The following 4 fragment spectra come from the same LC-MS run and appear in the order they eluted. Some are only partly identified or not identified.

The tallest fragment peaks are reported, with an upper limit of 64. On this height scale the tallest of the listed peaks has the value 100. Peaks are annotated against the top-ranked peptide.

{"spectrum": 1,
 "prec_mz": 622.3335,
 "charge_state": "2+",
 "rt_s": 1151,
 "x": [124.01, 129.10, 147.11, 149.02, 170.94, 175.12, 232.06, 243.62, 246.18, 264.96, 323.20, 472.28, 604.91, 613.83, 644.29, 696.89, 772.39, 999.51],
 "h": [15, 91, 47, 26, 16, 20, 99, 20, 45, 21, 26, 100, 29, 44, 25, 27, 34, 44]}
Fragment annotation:
y1-H2O	129.10
y1	147.11
y2	246.18
y4	472.28
prec-NH3(2+)	613.83
b5	644.29
b6	772.39
Plausible peptides:
  EDRDKKPEVK: 0.90
Protein: Leiomodin-1 (Lmod1, A0A0G2K0D3)
Location: 243-252
Organism: Rattus norvegicus
Order taken from the database: E1-K5, P7-E8

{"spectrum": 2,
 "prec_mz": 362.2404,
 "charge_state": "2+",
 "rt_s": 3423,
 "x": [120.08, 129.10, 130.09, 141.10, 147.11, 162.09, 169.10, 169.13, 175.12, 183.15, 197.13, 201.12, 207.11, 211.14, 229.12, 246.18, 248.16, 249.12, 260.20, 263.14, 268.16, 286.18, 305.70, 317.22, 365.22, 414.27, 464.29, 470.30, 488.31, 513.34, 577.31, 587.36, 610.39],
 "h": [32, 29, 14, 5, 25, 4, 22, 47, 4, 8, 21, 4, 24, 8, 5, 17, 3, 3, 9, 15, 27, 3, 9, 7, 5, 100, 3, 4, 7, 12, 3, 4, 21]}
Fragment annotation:
y1-H2O	129.10
y1-NH3	130.09
int(PA-CO)	141.10
y1	147.11
int(PA)	169.10
int(PV-CO)	169.13
a2	183.15
int(PV)	197.13
b2	211.14
y2	246.18
int(VPA)	268.16
y6(2+)	305.70
y3	317.22
int(PVPA)	365.22
y4	414.27
int(PVPAV)	464.29
y5	513.34
y6	610.39
Plausible peptides:
  LPVPAVK: 0.95
Protein: Carnitine O-palmitoyltransferase 1, liver isoform (Cpt1a, P32198)
Location: 174-180
Organism: Rattus norvegicus
Order taken from the database: none

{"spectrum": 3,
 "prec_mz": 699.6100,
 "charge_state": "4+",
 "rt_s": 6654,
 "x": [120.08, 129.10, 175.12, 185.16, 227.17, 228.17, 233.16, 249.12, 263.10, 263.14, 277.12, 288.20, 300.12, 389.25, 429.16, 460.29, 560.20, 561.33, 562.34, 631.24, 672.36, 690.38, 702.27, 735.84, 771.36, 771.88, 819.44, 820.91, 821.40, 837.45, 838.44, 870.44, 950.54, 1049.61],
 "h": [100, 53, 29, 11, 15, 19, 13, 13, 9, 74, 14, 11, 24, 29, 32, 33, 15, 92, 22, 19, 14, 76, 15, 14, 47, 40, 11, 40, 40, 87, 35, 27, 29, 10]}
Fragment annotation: no ion series assigned
Plausible peptides: not identified

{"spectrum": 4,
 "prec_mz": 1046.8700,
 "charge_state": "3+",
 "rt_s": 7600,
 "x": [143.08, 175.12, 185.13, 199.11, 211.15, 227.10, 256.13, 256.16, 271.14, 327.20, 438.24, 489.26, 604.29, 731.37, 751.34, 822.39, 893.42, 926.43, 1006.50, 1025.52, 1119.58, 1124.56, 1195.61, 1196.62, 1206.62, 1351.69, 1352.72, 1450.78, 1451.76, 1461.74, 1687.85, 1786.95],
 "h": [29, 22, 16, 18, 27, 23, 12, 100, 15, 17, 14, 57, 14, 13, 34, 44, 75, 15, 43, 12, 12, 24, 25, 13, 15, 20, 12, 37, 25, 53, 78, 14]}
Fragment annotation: no ion series assigned
Plausible peptides: unknown

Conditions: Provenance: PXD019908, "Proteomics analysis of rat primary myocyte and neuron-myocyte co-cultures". organism=Rattus norvegicus. The peptides result from digestion with trypsin. Recorded on Q Exactive.